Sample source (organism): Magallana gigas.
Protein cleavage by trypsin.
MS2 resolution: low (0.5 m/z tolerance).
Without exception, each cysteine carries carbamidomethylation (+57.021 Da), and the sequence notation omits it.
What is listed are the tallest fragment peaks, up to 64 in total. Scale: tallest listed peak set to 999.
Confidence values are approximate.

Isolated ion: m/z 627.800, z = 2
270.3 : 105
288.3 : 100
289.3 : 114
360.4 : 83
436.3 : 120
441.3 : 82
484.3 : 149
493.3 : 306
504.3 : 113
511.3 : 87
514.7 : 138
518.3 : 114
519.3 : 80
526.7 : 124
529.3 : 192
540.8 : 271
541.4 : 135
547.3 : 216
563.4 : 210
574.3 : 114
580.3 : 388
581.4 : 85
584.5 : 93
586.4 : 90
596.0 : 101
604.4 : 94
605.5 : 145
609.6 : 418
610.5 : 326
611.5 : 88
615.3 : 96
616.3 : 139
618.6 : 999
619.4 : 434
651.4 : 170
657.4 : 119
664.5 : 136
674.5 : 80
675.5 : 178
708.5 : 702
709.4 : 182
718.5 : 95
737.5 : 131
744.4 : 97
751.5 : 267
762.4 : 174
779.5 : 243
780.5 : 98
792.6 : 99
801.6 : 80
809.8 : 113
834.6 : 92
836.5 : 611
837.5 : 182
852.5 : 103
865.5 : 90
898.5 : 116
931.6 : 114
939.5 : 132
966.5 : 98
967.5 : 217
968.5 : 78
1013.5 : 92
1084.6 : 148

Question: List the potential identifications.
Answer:
#1 SSLMGAGASGFGGR [0.99]

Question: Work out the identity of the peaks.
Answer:
m/z 289.3: y3
m/z 436.3: y4
m/z 493.3: y5
m/z 580.3: y6
m/z 651.4: y7
m/z 708.5: y8
m/z 779.5: y9
m/z 836.5: y10
m/z 967.5: y11
m/z 484.3: y11²⁺
m/z 584.5: y13²⁺
m/z 288.3: b3
m/z 547.3: b6
m/z 604.4: b7
m/z 675.5: b8
m/z 762.4: b9
m/z 966.5: b11
m/z 270.3: b3-H2O
m/z 529.3: b6-H2O
m/z 586.4: b7-H2O
m/z 657.4: b8-H2O
m/z 744.4: b9-H2O
m/z 618.6: p-H2O²⁺
m/z 581.4: y6+i
m/z 709.4: y8+i
m/z 780.5: y9+i
m/z 837.5: y10+i
m/z 968.5: y11+i